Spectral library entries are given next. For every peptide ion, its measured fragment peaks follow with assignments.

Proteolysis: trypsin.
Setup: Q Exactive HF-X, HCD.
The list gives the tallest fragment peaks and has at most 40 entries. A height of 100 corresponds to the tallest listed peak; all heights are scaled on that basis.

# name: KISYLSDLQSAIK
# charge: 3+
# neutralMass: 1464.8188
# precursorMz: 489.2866
#1 110.073 -- 25
#2 115.088 -- 20
#3 120.082 -- 42
#4 129.104 -- 68 (y1-H2O)
#5 130.088 -- 51 (y1-NH3)
#6 136.077 -- 42 (immonium Y)
#7 147.115 -- 95 (y1)
#8 185.167 -- 18
#9 199.110 -- 100
#10 201.126 -- 24 (y4-NH3 2+)
#11 227.105 -- 83
#12 229.121 -- 19
#13 244.132 -- 15
#14 260.200 -- 23 (y2)
#15 262.143 -- 69
#16 356.150 -- 53
#17 358.168 -- 16
#18 375.228 -- 32
#19 376.190 -- 29
#20 407.717 -- 20
#21 418.271 -- 41 (y4)
#22 455.220 -- 31
#23 464.293 -- 15 (a4)
#24 492.288 -- 46 (b4)
#25 514.294 -- 17
#26 522.299 -- 37
#27 529.305 -- 19 (y5-NH3)
#28 546.329 -- 50 (y5)
#29 602.286 -- 25
#30 605.374 -- 20 (b5)
#31 621.367 -- 24
#32 659.417 -- 24 (y6)
#33 693.386 -- 20
#34 750.412 -- 71
#35 774.445 -- 24 (y7)
#36 807.435 -- 40 (b7)
#37 861.470 -- 32 (y8)
#38 863.490 -- 18
#39 879.456 -- 72
#40 890.522 -- 20
END
Conf.: 99%

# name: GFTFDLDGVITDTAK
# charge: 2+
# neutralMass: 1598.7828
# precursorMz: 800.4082
#1 120.083 -- 40 (immonium F)
#2 129.104 -- 13 (y1-H2O)
#3 136.077 -- 10
#4 147.115 -- 18 (y1)
#5 177.105 -- 57 (a2)
#6 205.100 -- 65 (b2)
#7 218.153 -- 15 (y2)
#8 221.131 -- 47 (internal FT-CO)
#9 244.169 -- 15
#10 246.126 -- 12
#11 249.126 -- 23 (internal FT)
#12 261.127 -- 13
#13 263.104 -- 11 (internal FD)
#14 274.122 -- 15
#15 288.138 -- 42 (b3-H2O)
#16 290.118 -- 14
#17 300.946 -- 13
#18 301.118 -- 15
#19 306.149 -- 65 (b3)
#20 319.202 -- 23 (y3)
#21 364.155 -- 47 (internal TFD)
#22 407.213 -- 19
#23 434.230 -- 23 (y4)
#24 435.207 -- 12 (b4-H2O)
#25 535.279 -- 58 (y5)
#26 550.236 -- 21 (b5-H2O)
#27 648.365 -- 63 (y6)
#28 649.379 -- 10
#29 663.327 -- 12 (b6-H2O)
#30 747.435 -- 11 (y7)
#31 804.457 -- 74 (y8)
#32 823.410 -- 10
#33 896.569 -- 15
#34 901.475 -- 11 (y9-H2O)
#35 919.485 -- 100 (y9)
#36 1032.570 -- 58 (y10)
#37 1065.546 -- 10 (b10)
#38 1147.598 -- 77 (y11)
#39 1294.672 -- 35 (y12)
#40 1395.721 -- 13 (y13)
END
Conf.: 99%

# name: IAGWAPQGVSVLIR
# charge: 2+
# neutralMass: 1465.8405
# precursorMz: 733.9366
#1 107.619 -- 4
#2 120.082 -- 9
#3 129.104 -- 3
#4 136.077 -- 3
#5 157.136 -- 7 (a2)
#6 159.094 -- 16 (immonium W)
#7 175.121 -- 7 (y1)
#8 185.131 -- 10 (b2)
#9 187.110 -- 4 (internal VS)
#10 203.124 -- 3
#11 215.105 -- 7
#12 216.116 -- 7 (internal GW-CO)
#13 226.121 -- 5 (internal PQ)
#14 242.153 -- 8 (b3)
#15 244.111 -- 10 (internal GW)
#16 269.128 -- 3
#17 277.121 -- 4
#18 286.143 -- 9
#19 300.926 -- 3
#20 315.149 -- 19 (internal AGW)
#21 326.191 -- 3
#22 358.190 -- 4
#23 386.187 -- 30 (internal AGWA)
#24 400.239 -- 17 (a4)
#25 428.234 -- 7 (b4)
#26 454.250 -- 4
#27 471.277 -- 9 (a5)
#28 484.804 -- 30 (y9 2+)
#29 499.272 -- 12 (b5)
#30 520.324 -- 6 (y10 2+)
#31 587.400 -- 7 (y5)
#32 743.488 -- 11 (y7)
#33 790.413 -- 6
#34 861.453 -- 7
#35 871.548 -- 5 (y8)
#36 968.603 -- 100 (y9)
#37 1039.639 -- 28 (y10)
#38 1066.552 -- 4
#39 1067.548 -- 5
#40 1282.744 -- 5 (y12)
END
Conf.: 99%